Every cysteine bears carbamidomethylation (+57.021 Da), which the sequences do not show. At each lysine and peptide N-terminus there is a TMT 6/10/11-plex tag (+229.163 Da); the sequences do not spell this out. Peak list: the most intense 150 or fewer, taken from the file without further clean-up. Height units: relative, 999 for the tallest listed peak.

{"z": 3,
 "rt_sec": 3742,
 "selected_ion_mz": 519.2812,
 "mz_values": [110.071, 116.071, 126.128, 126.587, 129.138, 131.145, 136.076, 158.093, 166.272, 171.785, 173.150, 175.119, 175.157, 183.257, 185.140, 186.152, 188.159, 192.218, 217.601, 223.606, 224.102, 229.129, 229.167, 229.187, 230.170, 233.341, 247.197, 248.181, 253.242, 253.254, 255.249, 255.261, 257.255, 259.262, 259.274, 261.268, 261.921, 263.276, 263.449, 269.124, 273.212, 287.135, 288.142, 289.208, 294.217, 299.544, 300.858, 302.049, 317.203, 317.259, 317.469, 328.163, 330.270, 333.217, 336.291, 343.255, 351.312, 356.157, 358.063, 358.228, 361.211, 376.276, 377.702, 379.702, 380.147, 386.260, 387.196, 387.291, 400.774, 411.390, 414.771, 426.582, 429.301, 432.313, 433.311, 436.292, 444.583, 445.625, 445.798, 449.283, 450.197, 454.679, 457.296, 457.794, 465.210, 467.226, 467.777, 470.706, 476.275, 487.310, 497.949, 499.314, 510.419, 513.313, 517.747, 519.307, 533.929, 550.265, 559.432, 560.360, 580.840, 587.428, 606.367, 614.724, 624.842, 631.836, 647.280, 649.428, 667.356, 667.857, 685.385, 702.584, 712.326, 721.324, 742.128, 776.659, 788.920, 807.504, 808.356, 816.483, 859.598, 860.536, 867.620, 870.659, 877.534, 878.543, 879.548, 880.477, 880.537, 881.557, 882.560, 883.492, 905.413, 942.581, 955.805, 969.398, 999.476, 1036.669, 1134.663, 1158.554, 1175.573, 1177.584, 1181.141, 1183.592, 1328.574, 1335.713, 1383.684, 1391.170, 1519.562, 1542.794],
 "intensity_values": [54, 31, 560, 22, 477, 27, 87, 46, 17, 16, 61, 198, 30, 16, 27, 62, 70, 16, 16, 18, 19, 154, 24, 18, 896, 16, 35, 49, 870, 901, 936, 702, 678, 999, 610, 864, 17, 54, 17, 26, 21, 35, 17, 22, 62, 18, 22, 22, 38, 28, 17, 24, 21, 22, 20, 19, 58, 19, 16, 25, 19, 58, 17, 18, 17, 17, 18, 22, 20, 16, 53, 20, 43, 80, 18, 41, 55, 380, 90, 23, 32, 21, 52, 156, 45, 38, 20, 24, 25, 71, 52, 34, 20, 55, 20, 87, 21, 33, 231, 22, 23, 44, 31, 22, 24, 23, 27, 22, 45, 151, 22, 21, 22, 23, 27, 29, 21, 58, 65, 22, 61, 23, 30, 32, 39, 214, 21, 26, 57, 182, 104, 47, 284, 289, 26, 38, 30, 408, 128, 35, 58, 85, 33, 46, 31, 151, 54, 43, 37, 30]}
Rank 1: KPSGNM[Oxidation]YER 90%
Elemental formula: C61[13C]8H112N16[15N]2O20S | Theoretical neutral mass: 1554.8230 Da | Precursor error: -0.8 ppm | Bonds covered: 6 of 8 | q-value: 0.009 | Protein: NADH dehydrogenase [ubiquinone] 1 alpha subcomplex subunit 11 (MGAL_10B031310, A0A8B6EXL9) | Residues: 174-182 | Organism: Mytilus galloprovincialis
Annotation: 230.170 (whole tag), 126.128 (reporter), 129.138 (reporter), 942.581 (b5+), 905.413 (y8-CH4SO+), 559.432 (a1+), 175.119 (y1+), 136.076 (Y immonium), 808.356 (y7-CH4SO+), 294.217 (b1++), 414.771 (b4++), 497.949 (precursor-CH4SO+++), 158.093 (y1-NH3+), 587.428 (b1+), 467.226 (y3+), 969.398 (y8+), 287.135 (y2-NH3+), 550.265 (y4-CH4SO+), 450.197 (y3-NH3+), 131.145 (reporter), 721.324 (y6-CH4SO+), 386.260 (b3++)

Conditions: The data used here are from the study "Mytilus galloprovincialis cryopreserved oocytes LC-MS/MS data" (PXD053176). The sample analysed here came from Mytilus galloprovincialis. Digestion enzyme: trypsin. Instrument of acquisition: LTQ Orbitrap Elite.